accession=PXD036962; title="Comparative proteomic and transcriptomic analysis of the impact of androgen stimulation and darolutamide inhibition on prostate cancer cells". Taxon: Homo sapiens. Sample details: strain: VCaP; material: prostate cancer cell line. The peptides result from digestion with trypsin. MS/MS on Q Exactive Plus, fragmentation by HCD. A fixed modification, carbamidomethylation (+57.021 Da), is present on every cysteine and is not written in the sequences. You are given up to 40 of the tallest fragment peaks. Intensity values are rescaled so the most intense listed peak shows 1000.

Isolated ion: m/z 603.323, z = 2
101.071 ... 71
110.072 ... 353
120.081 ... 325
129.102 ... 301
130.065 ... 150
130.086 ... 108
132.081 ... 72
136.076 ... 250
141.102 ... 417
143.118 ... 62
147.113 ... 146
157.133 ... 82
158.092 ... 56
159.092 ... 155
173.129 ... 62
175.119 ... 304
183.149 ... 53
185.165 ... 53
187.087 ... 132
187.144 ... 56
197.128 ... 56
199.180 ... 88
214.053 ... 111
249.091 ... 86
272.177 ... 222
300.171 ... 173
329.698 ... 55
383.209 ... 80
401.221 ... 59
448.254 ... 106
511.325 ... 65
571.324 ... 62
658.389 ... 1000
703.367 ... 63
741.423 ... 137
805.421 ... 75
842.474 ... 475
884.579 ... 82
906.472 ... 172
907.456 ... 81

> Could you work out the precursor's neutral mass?
Result 1204.631 Da; calc: (m/z − 1.00728) × 2.

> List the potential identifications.
LWTM(ox)PISSVR
Estimated confidence: 99%

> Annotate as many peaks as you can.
{"y1": 175.119, "y4": 448.254, "y6": 658.389, "y6(2+)": 329.698, "y7": 805.421, "y8": 906.472, "b2": 300.171, "b3": 401.221, "y1-17": 158.092, "y7-64": 741.423, "y8-64": 842.474, "b3-18": 383.209, "a2": 272.177, "prec-64(2+)": 571.324, "imm. W": 159.092}